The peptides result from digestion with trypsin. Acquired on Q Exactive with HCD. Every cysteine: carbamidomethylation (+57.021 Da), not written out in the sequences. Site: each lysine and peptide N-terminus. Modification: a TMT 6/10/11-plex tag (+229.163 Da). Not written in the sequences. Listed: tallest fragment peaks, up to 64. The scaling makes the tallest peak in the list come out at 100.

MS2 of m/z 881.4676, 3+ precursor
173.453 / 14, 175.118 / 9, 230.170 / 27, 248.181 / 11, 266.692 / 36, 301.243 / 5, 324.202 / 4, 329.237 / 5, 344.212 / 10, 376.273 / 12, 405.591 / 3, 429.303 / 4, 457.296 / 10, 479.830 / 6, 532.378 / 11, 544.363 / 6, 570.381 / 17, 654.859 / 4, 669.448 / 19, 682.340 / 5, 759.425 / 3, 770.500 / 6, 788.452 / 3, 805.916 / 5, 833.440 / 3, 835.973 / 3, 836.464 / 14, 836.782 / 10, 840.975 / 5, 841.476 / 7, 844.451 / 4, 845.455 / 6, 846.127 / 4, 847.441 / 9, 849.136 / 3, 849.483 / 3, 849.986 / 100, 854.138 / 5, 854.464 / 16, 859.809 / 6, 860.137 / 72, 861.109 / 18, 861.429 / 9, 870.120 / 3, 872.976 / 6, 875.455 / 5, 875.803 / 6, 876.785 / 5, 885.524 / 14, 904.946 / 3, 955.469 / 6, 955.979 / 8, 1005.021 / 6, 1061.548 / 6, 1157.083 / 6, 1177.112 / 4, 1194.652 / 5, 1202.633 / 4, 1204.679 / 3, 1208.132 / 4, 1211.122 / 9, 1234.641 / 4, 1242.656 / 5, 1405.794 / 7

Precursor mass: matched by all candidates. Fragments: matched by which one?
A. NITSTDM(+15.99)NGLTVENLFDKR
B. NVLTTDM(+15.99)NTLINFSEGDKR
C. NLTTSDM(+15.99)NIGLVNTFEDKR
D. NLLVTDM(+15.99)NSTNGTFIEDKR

NLLVTDM(+15.99)NSTNGTFIEDKR, option D. Matching the b and y ions to the spectrum gives 7 for A, 6 for B, 7 for C and 14 for D.

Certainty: 0.99
Peak identities: {"860.137": "precursor-CH4SO^3", "266.692": "y2^2", "230.170": "whole tag", "669.448": "b4", "570.381": "b3", "885.524": "b6", "532.378": "y2", "457.296": "b2", "344.212": "b1", "175.118": "y1", "875.803": "precursor-NH3^3", "770.500": "b5", "805.916": "y12^2", "1194.652": "y8", "875.455": "precursor-H2O^3", "429.303": "a2", "1234.641": "b18^2", "654.859": "y9^2", "324.202": "y3^2", "759.425": "y4-NH3"}